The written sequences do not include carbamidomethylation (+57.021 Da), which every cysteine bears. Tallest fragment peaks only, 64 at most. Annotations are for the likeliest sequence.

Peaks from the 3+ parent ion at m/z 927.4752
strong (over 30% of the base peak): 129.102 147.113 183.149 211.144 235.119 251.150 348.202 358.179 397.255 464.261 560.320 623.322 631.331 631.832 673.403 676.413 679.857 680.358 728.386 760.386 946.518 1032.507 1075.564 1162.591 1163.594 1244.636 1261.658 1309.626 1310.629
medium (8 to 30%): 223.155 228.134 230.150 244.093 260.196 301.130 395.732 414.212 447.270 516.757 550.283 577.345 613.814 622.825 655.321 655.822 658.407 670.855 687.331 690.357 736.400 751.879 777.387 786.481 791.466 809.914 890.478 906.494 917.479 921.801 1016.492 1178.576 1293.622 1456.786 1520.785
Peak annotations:
| m/z | ion |
|---|---|
| 147.113 | y1 |
| 260.196 | y2 |
| 397.255 | y3 |
| 560.320 | y4 |
| 673.403 | y5 |
| 786.481 | y6 |
| 946.518 | y7 |
| 1075.564 | y8 |
| 1162.591 | y9 |
| 1309.626 | y10 |
| 655.321 | y10(2+) |
| 760.386 | y12(2+) |
| 230.150 | b2 |
| 464.261 | b4 |
| 577.345 | b5 |
| 676.413 | b6 |
| 395.732 | b7(2+) |
| 1261.658 | b11 |
| 631.331 | b11(2+) |
| 679.857 | b12(2+) |
| 736.400 | b13(2+) |
| 809.914 | b14(2+) |
| 129.102 | y1-H2O |
| 623.322 | y10-CH4SO(2+) |
| 728.386 | y12-CH4SO(2+) |
| 751.879 | y12-NH3(2+) |
| 658.407 | b6-H2O |
| 1244.636 | b11-NH3 |
| 670.855 | b12-H2O(2+) |
| 921.801 | precursor-NH3(3+) |
| 183.149 | internal-PL-CO |
| 211.144 | internal-PL |
| 223.155 | internal-HL-CO |
| 228.134 | internal-NL |
| 235.119 | internal-PH |
| 244.093 | internal-NE |
| 251.150 | internal-HL |
| 301.130 | internal-YH |
| 348.202 | internal-PHL |
| 358.179 | internal-PLM[Oxidation] |
| 414.212 | internal-LYH |
| 447.270 | internal-PHLV |
| 631.832 | b11(2+) M+1 |
| 655.822 | y10(2+) M+1 |
| 680.358 | b12(2+) M+1 |
| 1163.594 | y9 M+1 |
| 1310.629 | y10 M+1 |
Best hit: KTPHLVNLNEDPLM[Oxidation]SECLLYHIK, probability 99%
PTMs: oxidation on M14
Elemental formula: C123H198N32O37S2
Intensity explained: 83%
Bond coverage: 17 of 22
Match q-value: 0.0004
From protein: Kinesin-like protein KIF1C (KIF1C, O43896)
Position in protein: 497-519
Order not fixed by the main ion series: K1-T2, P3-H4, L8-D11

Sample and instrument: Digestion: trypsin. For these measurements the instrument was Orbitrap Fusion.